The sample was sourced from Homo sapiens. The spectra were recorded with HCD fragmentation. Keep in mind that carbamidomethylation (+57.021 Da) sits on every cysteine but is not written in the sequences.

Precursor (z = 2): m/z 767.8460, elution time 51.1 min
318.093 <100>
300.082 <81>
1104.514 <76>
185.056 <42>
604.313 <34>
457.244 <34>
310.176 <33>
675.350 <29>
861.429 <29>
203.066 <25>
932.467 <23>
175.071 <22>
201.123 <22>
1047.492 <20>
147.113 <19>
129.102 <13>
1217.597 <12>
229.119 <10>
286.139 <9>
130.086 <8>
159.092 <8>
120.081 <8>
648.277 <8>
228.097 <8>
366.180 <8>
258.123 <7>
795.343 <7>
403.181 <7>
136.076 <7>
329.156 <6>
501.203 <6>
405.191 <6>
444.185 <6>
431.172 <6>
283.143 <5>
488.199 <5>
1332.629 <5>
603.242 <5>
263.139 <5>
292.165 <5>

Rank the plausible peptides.
DSDLGDAWAFFYK [secure]

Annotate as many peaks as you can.
- b3, 318.093
- b3-H2O, 300.082
- y9, 1104.514
- b2-H2O, 185.056
- y4, 604.313
- y3, 457.244
- y2, 310.176
- y5, 675.350
- y6, 861.429
- b2, 203.066
- y7, 932.467
- a2, 175.071
- int DL-CO, 201.123
- y8, 1047.492
- y1, 147.113
- y1-H2O, 129.102
- y10, 1217.597
- int DL, 229.119
- int DLG, 286.139
- y1-NH3, 130.086
- imm. W, 159.092
- imm. F, 120.081
- int AFF, 366.180
- int AW, 258.123
- a4, 403.181
- imm. Y, 136.076
- int WAF, 405.191
- int DAWA, 444.185
- b4, 431.172
- b5, 488.199
- y11, 1332.629
- y2-H2O, 292.165

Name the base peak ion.
Ion b3 is the peak at m/z 318.093: the first 3 residues (DSD), charge 1+.